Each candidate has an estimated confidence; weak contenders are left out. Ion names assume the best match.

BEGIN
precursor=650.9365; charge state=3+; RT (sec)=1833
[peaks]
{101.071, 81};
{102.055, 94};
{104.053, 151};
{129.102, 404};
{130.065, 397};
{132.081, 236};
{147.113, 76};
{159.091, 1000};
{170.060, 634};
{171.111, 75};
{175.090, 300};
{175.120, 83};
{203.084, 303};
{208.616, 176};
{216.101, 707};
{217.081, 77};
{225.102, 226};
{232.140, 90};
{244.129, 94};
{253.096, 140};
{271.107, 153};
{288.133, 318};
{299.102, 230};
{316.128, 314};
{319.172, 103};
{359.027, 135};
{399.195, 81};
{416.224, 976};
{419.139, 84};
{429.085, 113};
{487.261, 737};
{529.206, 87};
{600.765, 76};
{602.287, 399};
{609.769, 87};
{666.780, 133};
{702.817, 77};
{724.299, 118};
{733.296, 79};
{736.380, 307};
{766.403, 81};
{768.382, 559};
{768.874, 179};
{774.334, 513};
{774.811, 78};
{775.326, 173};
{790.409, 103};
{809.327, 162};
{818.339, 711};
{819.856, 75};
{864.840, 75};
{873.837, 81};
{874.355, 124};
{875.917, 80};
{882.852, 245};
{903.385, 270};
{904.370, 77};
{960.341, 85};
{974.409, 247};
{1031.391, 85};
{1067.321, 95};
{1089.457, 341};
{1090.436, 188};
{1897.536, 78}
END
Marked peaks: {"102.055": "immonium E", "159.091": "immonium W", "175.120": "y1", "208.616": "y4++", "217.081": "internal ES", "232.140": "y2", "244.129": "internal DK", "288.133": "a2", "316.128": "b2", "319.172": "y3", "399.195": "y4-NH3", "416.224": "y4", "419.139": "internal STDD", "487.261": "y5", "600.765": "y12-NH3++", "602.287": "y6", "666.780": "y13++", "724.299": "y14++", "774.334": "y8", "774.811": "y15++", "809.327": "y16-H2O++", "818.339": "y16++", "874.355": "y17-NH3++", "882.852": "y17++", "903.385": "y9", "974.409": "y10", "1031.391": "b9-NH3", "1089.457": "y11"}
Call: WESTDDKDAEGDDAPSGR (high, 99%)
PTMs: none; Elemental formula: C78H115N23O36; Calculated monoisotopic mass: 1949.7875 Da; Mass error: +0.1 ppm; Bonds covered: 15 of 17; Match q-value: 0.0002; From protein: Small ribosomal subunit protein uS5c (AXG93_4346s1010, A0A176WU79); Measured neutral mass: 1949.788 Da; Residues the ladder does not order: D6-K7, G11-D12

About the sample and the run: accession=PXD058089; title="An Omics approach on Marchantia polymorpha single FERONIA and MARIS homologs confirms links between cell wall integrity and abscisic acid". Species of origin: Marchantia polymorpha. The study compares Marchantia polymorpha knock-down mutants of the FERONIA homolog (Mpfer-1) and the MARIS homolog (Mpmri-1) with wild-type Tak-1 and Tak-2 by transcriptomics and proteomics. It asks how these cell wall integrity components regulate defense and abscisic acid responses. Sample conditions: run type: fraction series; material: thallus with rhizoids; pooled conditions: Tak-1, Tak-2, Mpfer-1, Mpmri-1; extract: strong cation exchange fractionation; fraction: SCX fraction 6. Proteolytic enzyme: trypsin. Instrument and fragmentation method: Q Exactive Plus, HCD.